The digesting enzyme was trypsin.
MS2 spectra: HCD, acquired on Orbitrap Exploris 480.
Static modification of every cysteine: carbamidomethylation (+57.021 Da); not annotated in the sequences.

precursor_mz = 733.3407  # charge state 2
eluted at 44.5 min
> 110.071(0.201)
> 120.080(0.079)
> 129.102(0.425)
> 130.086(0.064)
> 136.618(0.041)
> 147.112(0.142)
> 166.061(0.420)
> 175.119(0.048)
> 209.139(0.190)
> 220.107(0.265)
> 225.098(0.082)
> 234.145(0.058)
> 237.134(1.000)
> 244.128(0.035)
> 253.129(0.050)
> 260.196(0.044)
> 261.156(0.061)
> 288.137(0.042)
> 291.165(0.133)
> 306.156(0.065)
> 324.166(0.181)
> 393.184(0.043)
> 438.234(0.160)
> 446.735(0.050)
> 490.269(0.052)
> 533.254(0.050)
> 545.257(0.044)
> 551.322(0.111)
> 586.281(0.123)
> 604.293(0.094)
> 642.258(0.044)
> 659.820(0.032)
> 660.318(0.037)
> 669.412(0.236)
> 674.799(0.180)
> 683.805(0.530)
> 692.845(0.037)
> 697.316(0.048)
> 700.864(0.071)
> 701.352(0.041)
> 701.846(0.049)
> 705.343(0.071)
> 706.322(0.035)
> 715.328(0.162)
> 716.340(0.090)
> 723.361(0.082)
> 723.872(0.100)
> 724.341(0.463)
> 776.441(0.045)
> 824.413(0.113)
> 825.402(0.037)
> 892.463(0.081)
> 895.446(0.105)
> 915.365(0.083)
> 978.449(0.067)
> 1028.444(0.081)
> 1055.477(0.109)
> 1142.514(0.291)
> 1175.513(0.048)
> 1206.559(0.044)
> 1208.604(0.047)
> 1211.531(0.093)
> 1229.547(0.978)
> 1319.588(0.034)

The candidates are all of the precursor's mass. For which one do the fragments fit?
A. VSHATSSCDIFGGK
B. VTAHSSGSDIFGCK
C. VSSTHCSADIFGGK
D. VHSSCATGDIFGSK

D: VHSSCATGDIFGSK.

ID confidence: secure, 99%
Ions assigned: immonium H = 110.071, immonium F = 120.080, y1-H2O = 129.102, y1-NH3 = 130.086, y1 = 147.112, a2 = 209.139, int. HS = 225.098, y2 = 234.145, b2 = 237.134, y3 = 291.165, b3-H2O = 306.156, b3 = 324.166, b4-H2O = 393.184, y4 = 438.234, y5 = 551.322, b6 = 642.258, y13-H2O(2+) = 674.799, y13(2+) = 683.805, y7 = 723.361, p-H2O(2+) = 724.341, y8 = 824.413, y9 = 895.446, b9 = 915.365, b10 = 1028.444, y10 = 1055.477, y11 = 1142.514, b11 = 1175.513, y12-H2O = 1211.531, y12 = 1229.547